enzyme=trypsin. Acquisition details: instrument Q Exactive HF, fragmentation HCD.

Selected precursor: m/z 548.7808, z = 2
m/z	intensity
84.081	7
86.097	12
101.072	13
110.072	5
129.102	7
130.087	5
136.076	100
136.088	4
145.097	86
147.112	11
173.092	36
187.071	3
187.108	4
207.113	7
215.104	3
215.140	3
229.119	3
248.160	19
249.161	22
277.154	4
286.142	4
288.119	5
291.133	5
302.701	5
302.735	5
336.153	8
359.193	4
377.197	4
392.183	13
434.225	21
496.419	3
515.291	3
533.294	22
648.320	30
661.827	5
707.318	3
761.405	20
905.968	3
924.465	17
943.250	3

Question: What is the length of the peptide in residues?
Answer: Peptide length = 10 residues.

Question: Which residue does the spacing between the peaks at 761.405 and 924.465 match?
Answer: The two peaks differ by 163.060; this matches tyrosine (Y), residue mass 163.063.

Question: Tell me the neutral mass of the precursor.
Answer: With 1.00728 as the proton mass, (m/z − 1.00728) × 2 = 1095.547 Da.

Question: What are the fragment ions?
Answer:
- 147.112: y(1)+
- 248.160: y(2)+
- 377.197: y(3)+
- 434.225: y(4)+
- 533.294: y(5)+
- 648.320: y(6)+
- 761.405: y(7)+
- 924.465: y(8)+
- 173.092: b(2)+
- 336.153: b(3)+
- 129.102: y(1)-H2O+
- 130.087: y(1)-NH3+
- 359.193: y(3)-H2O+
- 145.097: a(2)+
- 187.071: internal-GE
- 187.108: internal-DV-CO
- 215.104: internal-DV
- 229.119: internal-LD
- 249.161: internal-YL-CO
- 277.154: internal-YL
- 286.142: internal-VGE
- 288.119: internal-GET
- 392.183: internal-YLD
- 84.081: imm(K-NH3)
- 86.097: imm(L/I)
- 136.076: imm(Y)

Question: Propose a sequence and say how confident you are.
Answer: TAYLDVGETK
Match probability: 99%

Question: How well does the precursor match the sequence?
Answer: theoretical_mz=548.7797; error=+2.0 ppm.

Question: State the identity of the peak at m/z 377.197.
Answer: Ion: y(3)+. m/z: 377.197. Corresponds to the last 3 residues (ETK), charge 1+.

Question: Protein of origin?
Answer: NADH dehydrogenase [ubiquinone] 1 beta subcomplex subunit 6 (ndub-6, Q23597, Caenorhabditis elegans), residues 198 to 207.